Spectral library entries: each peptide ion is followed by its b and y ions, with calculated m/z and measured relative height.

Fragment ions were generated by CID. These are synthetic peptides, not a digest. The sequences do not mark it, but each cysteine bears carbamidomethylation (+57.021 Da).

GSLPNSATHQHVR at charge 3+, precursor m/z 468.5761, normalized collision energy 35
[
573.792=100 [y10(2+)]
258.145=1 [b3]
525.265=1 [y9(2+)]
565.771=1 [b11(2+)]
424.728=1 [y7(2+)]
355.198=1 [b4]
338.686=1 [y5(2+)]
539.305=1 [y4]
145.061=1 [b2]
556.273=1 [b6]
175.119=1 [y1]
433.212=1 [b9(2+)]
411.246=1 [y3]
274.187=1 [y2]
627.310=1 [b7]
270.156=1 [y4(2+)]
206.127=1 [y3(2+)]
468.244=1 [y8(2+)]
865.416=1 [b9]
676.364=1 [y5]
728.357=1 [b8]
497.241=1 [b10(2+)]
935.481=1 [y8]
777.411=1 [y6]
993.475=1 [b10]
]

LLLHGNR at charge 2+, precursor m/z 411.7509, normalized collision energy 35
[
298.667=100 [y5(2+)]
596.326=60 [y5]
483.242=52 [y4]
227.175=44 [b2]
346.183=38 [y3]
355.209=34 [y6(2+)]
242.125=31 [y4(2+)]
477.318=15 [b4]
340.259=11 [b3]
289.162=8 [y2]
175.119=7 [y1]
709.410=3 [y6]
239.163=3 [b4(2+)]
534.340=2 [b5]
648.383=1 [b6]
]

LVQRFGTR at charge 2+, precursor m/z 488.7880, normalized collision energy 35
[
480.257=100 [y4]
802.457=21 [b7]
175.119=17 [y1]
333.188=11 [y3]
213.160=9 [b2]
432.246=9 [y7(2+)]
497.319=9 [b4]
382.712=7 [y6(2+)]
701.409=5 [b6]
644.388=4 [b5]
318.682=3 [y5(2+)]
764.416=3 [y6]
341.218=3 [b3]
276.167=2 [y2]
636.358=2 [y5]
240.632=1 [y4(2+)]
249.163=1 [b4(2+)]
863.485=1 [y7]
322.698=1 [b5(2+)]
]

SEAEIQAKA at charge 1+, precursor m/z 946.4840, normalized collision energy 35
[
729.341=100 [b7]
530.246=71 [b5]
530.330=71 [y5]
417.162=53 [b4]
417.246=53 [y4]
730.409=44 [y7]
658.304=30 [b6]
857.436=22 [b8]
659.372=11 [y6]
288.119=10 [b3]
289.187=2 [y3]
859.452=1 [y8]
]

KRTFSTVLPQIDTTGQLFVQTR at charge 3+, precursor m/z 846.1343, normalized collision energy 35
[
802.426=100 [y14(2+)]
823.449=68 [b15(2+)]
933.552=65 [b8]
944.020=45 [b17(2+)]
763.446=42 [y6]
794.938=40 [b14(2+)]
820.468=35 [b7]
948.526=34 [y8]
650.362=33 [y5]
693.891=33 [b12(2+)]
1017.555=25 [b18(2+)]
744.414=25 [b13(2+)]
887.478=24 [b16(2+)]
1067.089=24 [b19(2+)]
503.294=21 [y4]
1131.118=20 [b20(2+)]
636.377=20 [b11(2+)]
1265.648=19 [y11]
1150.621=19 [y10]
1049.574=17 [y9]
891.505=14 [y7]
1002.542=12 [y18(2+)]
404.225=11 [y3]
908.502=9 [y16(2+)]
1158.663=9 [b10]
1204.650=8 [y21(2+)]
467.279=8 [b8(2+)]
1126.600=7 [y20(2+)]
515.806=7 [b9(2+)]
1030.604=7 [b9]
1378.733=7 [y12]
620.352=6 [b5]
721.399=5 [b6]
446.256=4 [y7(2+)]
633.328=4 [y11(2+)]
474.767=4 [y8(2+)]
285.203=4 [b2]
1603.844=4 [y14]
276.167=4 [y2]
1386.774=4 [b12]
361.203=3 [b6(2+)]
382.227=3 [y6(2+)]
1271.747=3 [b11]
533.319=3 [b4]
525.291=1 [y9(2+)]
1487.822=1 [b13]
1645.891=1 [b15]
1716.928=1 [y15]
]

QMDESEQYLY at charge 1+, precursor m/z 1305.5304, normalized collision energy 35
[
1124.456=100 [b9]
1011.372=35 [b8]
848.309=17 [b7]
720.250=9 [b6]
586.287=4 [y4]
931.404=2 [y7]
715.330=2 [y5]
504.176=2 [b4]
591.208=2 [b5]
802.362=2 [y6]
1046.431=2 [y8]
458.229=1 [y3]
375.133=1 [b3]
1177.472=1 [y9]
]

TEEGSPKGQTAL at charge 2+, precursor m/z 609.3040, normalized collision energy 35
[
543.757=100 [b11(2+)]
714.414=92 [y7]
987.511=58 [y10]
858.468=40 [y9]
504.194=36 [b5]
231.098=32 [b2]
1015.469=26 [b10]
914.421=22 [b9]
494.259=22 [y10(2+)]
203.139=21 [y2]
360.140=17 [b3]
801.446=15 [y8]
508.238=15 [b10(2+)]
1086.506=10 [b11]
729.341=8 [b7]
304.187=6 [y3]
417.162=6 [b4]
489.267=3 [y5]
617.362=3 [y6]
786.363=2 [b8]
558.780=2 [y11(2+)]
457.714=1 [b9(2+)]
432.245=1 [y4]
429.738=1 [y9(2+)]
401.227=1 [y8(2+)]
393.685=1 [b8(2+)]
601.246=1 [b6]
309.184=1 [y6(2+)]
1116.553=1 [y11]
365.174=1 [b7(2+)]
]

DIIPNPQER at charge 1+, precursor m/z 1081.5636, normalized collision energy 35
[
966.537=100 [y8]
740.369=10 [y6]
529.273=7 [y4]
853.453=4 [y7]
907.452=1 [b8]
643.316=1 [y5]
778.409=1 [b7]
304.162=1 [y2]
432.220=1 [y3]
439.255=1 [b4]
342.202=1 [b3]
]

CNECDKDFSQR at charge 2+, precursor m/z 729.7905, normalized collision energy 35
[
537.278=100 [y4]
780.400=60 [y6]
652.305=58 [y5]
922.303=43 [b7]
1055.458=33 [y8]
679.181=26 [b5]
390.210=23 [y3]
895.427=22 [y7]
404.123=21 [b3]
404.142=21 [b6(2+)]
1184.500=15 [y9]
592.754=13 [y9(2+)]
649.775=13 [y10(2+)]
1069.371=11 [b8]
528.232=9 [y8(2+)]
275.081=7 [b2]
564.154=6 [b4]
1156.403=6 [b9]
303.178=5 [y2]
807.276=5 [b6]
1284.462=3 [b10]
642.735=1 [b10(2+)]
]

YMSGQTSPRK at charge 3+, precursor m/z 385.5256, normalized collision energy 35
[
430.733=100 [y8(2+)]
496.253=16 [y9(2+)]
295.111=9 [b2]
487.299=4 [y4]
400.267=1 [y3]
358.706=1 [y6(2+)]
588.346=1 [y5]
147.113=1 [y1]
294.677=1 [y5(2+)]
303.214=1 [y2]
504.732=1 [b9(2+)]
244.153=1 [y4(2+)]
439.165=1 [b4]
668.271=1 [b6]
567.223=1 [b5]
152.111=1 [y2(2+)]
387.217=1 [y7(2+)]
773.426=1 [y7]
716.405=1 [y6]
755.303=1 [b7]
]

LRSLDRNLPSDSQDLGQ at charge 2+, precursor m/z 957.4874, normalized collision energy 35
[
799.400=100 [b14(2+)]
634.341=68 [b11(2+)]
585.336=31 [b5]
1329.639=24 [y12]
1267.675=17 [b11]
884.453=8 [b16(2+)]
647.299=5 [y6]
741.437=4 [b6]
741.887=4 [b13(2+)]
946.411=3 [y9]
855.942=3 [b15(2+)]
968.564=2 [b8]
1644.782=2 [y15]
470.309=1 [b4]
1059.495=1 [y10]
576.828=1 [b10(2+)]
900.945=1 [y16(2+)]
357.224=1 [b3]
677.857=1 [b12(2+)]
1444.666=1 [y13]
484.785=1 [b8(2+)]
432.209=1 [y4]
1152.648=1 [b10]
1065.616=1 [b9]
1173.538=1 [y11]
1557.750=1 [y14]
665.323=1 [y12(2+)]
533.312=1 [b9(2+)]
779.379=1 [y14(2+)]
560.267=1 [y5]
270.192=1 [b2]
849.358=1 [y8]
1354.707=1 [b12]
762.326=1 [y7]
317.182=1 [y3]
1482.766=1 [b13]
722.837=1 [y13(2+)]
1597.793=1 [b14]
1767.898=1 [b16]
]

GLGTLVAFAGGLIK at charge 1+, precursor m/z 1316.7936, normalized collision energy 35
[
776.466=100 [y8]
705.429=68 [y7]
1057.604=63 [b12]
1146.688=59 [y12]
558.361=52 [y6]
1170.688=37 [b13]
487.324=35 [y5]
875.535=29 [y9]
944.520=23 [b11]
988.619=18 [y10]
887.499=15 [b10]
759.440=10 [b8]
541.334=9 [b6]
830.477=9 [b9]
1089.667=6 [y11]
1259.772=5 [y13]
430.302=5 [y4]
612.372=2 [b7]
442.266=2 [b5]
373.281=1 [y3]
]